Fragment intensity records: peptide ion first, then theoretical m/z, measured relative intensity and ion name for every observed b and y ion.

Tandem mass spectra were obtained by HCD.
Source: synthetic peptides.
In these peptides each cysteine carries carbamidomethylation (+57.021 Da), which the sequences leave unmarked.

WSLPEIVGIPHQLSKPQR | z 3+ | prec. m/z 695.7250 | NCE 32
BEGIN PEAKS
- 175.12 | 190 <y1>
- 274.12 | 330 <b2>
- 303.18 | 20 <y2>
- 387.20 | 30 <b3>
- 400.23 | 170 <y3>
- 428.75 | 20 <y7^2>
- 497.28 | 110 <y8^2>
- 528.33 | 60 <y4>
- 545.81 | 639 <y9^2>
- 602.35 | 60 <y10^2>
- 615.36 | 140 <y5>
- 630.86 | 250 <y11^2>
- 680.40 | 320 <y12^2>
- 728.44 | 170 <y6>
- 736.94 | 250 <y13^2>
- 801.46 | 140 <y14^2>
- 849.99 | 799 <y15^2>
- 856.50 | 150 <y7>
- 906.53 | 60 <y16^2>
- 950.04 | 60 <y17^2>
- 993.56 | 60 <y8>
- 995.56 | 10 <b9>
- 1090.61 | 999 <y9>
- 1092.61 | 120 <b10>
- 1203.70 | 40 <y10>
- 1260.72 | 160 <y11>
- 1359.79 | 70 <y12>
- 1601.91 | 20 <y14>
END PEAKS

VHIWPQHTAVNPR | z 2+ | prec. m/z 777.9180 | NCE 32
BEGIN PEAKS
- 237.13 | 739 <b2>
- 272.17 | 60 <y2>
- 350.22 | 679 <b3>
- 397.72 | 20 <y7^2>
- 510.27 | 140 <y9^2>
- 536.30 | 40 <b4>
- 603.31 | 130 <y10^2>
- 657.37 | 60 <y6>
- 659.85 | 50 <y11^2>
- 728.38 | 60 <y12^2>
- 794.43 | 80 <y7>
- 922.49 | 40 <y8>
- 1019.54 | 999 <y9>
- 1205.62 | 420 <y10>
- 1318.70 | 240 <y11>
END PEAKS

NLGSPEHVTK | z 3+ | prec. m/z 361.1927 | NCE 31
BEGIN PEAKS
- 147.11 | 180 <y1>
- 228.13 | 70 <b2>
- 242.65 | 90 <y4^2>
- 248.16 | 220 <y2>
- 307.17 | 10 <y5^2>
- 347.23 | 170 <y3>
- 355.70 | 999 <y6^2>
- 399.21 | 120 <y7^2>
- 427.72 | 30 <y8^2>
- 484.29 | 230 <y4>
- 613.33 | 170 <y5>
- 710.38 | 330 <y6>
- 797.42 | 10 <y7>
- 854.44 | 30 <y8>
END PEAKS

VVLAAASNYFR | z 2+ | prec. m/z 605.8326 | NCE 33
BEGIN PEAKS
- 175.12 | 130 <y1>
- 199.14 | 879 <b2>
- 312.23 | 280 <b3>
- 322.19 | 60 <y2>
- 383.27 | 80 <b4>
- 454.30 | 20 <b5>
- 485.25 | 60 <y3>
- 599.29 | 100 <y4>
- 686.33 | 420 <y5>
- 757.36 | 619 <y6>
- 828.40 | 999 <y7>
- 899.44 | 999 <y8>
- 1012.52 | 949 <y9>
- 1111.59 | 50 <y10>
END PEAKS

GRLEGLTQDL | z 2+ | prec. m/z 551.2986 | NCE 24
BEGIN PEAKS
- 132.10 | 220 <y1>
- 214.13 | 30 <b2>
- 247.13 | 639 <y2>
- 313.68 | 10 <b6^2>
- 327.21 | 30 <b3>
- 364.21 | 100 <b7^2>
- 375.19 | 180 <y3>
- 428.24 | 90 <b8^2>
- 456.26 | 200 <b4>
- 476.24 | 220 <y4>
- 485.75 | 529 <b9^2>
- 513.28 | 70 <b5>
- 589.32 | 10 <y5>
- 626.36 | 999 <b6>
- 646.34 | 40 <y6>
- 727.41 | 609 <b7>
- 855.47 | 819 <b8>
- 888.47 | 20 <y8>
- 970.50 | 450 <b9>
END PEAKS

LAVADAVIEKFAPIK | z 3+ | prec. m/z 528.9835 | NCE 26
BEGIN PEAKS
- 147.11 | 40 <y1>
- 185.13 | 330 <b2>
- 284.20 | 50 <b3>
- 357.25 | 60 <y3>
- 470.26 | 10 <b5>
- 473.29 | 10 <y8^2>
- 522.83 | 20 <y9^2>
- 558.34 | 80 <y10^2>
- 575.36 | 30 <y5>
- 615.86 | 180 <y11^2>
- 651.38 | 539 <y12^2>
- 700.91 | 999 <y13^2>
- 703.45 | 30 <y6>
- 736.43 | 440 <y14^2>
- 832.49 | 60 <y7>
- 945.58 | 100 <y8>
- 1044.65 | 40 <y9>
- 1230.71 | 10 <y11>
END PEAKS

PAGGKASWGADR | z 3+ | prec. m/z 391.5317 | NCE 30
BEGIN PEAKS
- 169.10 | 180 <b2>
- 175.12 | 529 <y1>
- 206.12 | 10 <b5^2>
- 226.12 | 50 <b3>
- 241.64 | 30 <b6^2>
- 283.14 | 60 <b4>
- 285.16 | 30 <b7^2>
- 290.15 | 70 <y2>
- 302.65 | 30 <y5^2>
- 361.18 | 110 <y3>
- 411.24 | 50 <b5>
- 418.20 | 999 <y4>
- 445.73 | 120 <y8^2>
- 482.27 | 30 <b6>
- 502.75 | 450 <y10^2>
- 538.27 | 559 <y11^2>
- 604.28 | 420 <y5>
- 691.32 | 669 <y6>
- 762.35 | 739 <y7>
- 890.45 | 20 <y8>
- 947.47 | 20 <y9>
- 1004.49 | 20 <y10>
END PEAKS

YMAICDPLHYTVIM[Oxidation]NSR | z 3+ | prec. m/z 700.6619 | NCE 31
BEGIN PEAKS
- 175.12 | 120 <y1>
- 262.15 | 20 <y2>
- 295.11 | 699 <b2>
- 366.15 | 480 <b3>
- 376.19 | 40 <y3>
- 500.25 | 20 <y8^2>
- 523.23 | 80 <y4>
- 568.78 | 300 <y9^2>
- 636.31 | 150 <y5>
- 673.85 | 629 <y11^2>
- 735.38 | 110 <y6>
- 811.38 | 519 <y13^2>
- 836.43 | 490 <y7>
- 867.92 | 340 <y14^2>
- 903.44 | 999 <y15^2>
- 968.96 | 140 <y16^2>
- 999.49 | 380 <y8>
- 1136.55 | 140 <y9>
- 1249.64 | 20 <y10>
- 1346.69 | 100 <y11>
END PEAKS

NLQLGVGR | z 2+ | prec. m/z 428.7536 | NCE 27
BEGIN PEAKS
- 175.12 | 30 <y1>
- 228.13 | 210 <b2>
- 232.14 | 100 <y2>
- 315.19 | 20 <y6^2>
- 331.21 | 40 <y3>
- 356.19 | 250 <b3>
- 371.73 | 30 <y7^2>
- 388.23 | 579 <y4>
- 469.28 | 30 <b4>
- 501.31 | 749 <y5>
- 629.37 | 999 <y6>
- 742.46 | 20 <y7>
END PEAKS